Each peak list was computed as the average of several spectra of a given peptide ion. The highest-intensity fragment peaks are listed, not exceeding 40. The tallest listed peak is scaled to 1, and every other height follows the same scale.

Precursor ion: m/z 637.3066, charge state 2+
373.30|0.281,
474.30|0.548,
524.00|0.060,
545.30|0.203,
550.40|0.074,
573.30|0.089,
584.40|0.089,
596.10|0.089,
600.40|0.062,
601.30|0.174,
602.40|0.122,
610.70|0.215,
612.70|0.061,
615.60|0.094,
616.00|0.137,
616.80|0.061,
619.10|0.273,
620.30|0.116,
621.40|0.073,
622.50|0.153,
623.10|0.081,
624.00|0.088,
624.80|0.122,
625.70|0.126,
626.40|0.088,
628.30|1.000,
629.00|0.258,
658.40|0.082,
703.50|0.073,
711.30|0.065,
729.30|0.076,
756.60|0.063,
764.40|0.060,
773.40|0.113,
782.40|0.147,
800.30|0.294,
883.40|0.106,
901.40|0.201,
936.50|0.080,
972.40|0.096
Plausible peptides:
1. SSYYDLATPTR (99%)
Monoisotopic mass: 1272.5986 Da; Matched intensity: 53%; Cleavages seen: 7 of 10; Species: Schizosaccharomyces pombe; Residues whose order the peaks leave open: P9-R11
Peak assignments:
- 373.30: y3
- 474.30: y4
- 545.30: y5
- 550.40: y9++
- 628.30: precursor-H2O++
- 658.40: y6
- 711.30: b6-H2O
- 729.30: b6
- 773.40: y7
- 782.40: b7-H2O
- 800.30: b7
- 883.40: b8-H2O
- 901.40: b8
- 936.50: y8

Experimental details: Sample source (organism): Schizosaccharomyces pombe. Fragmentation was done with CID. Fragment m/z values are accurate only to about 0.5.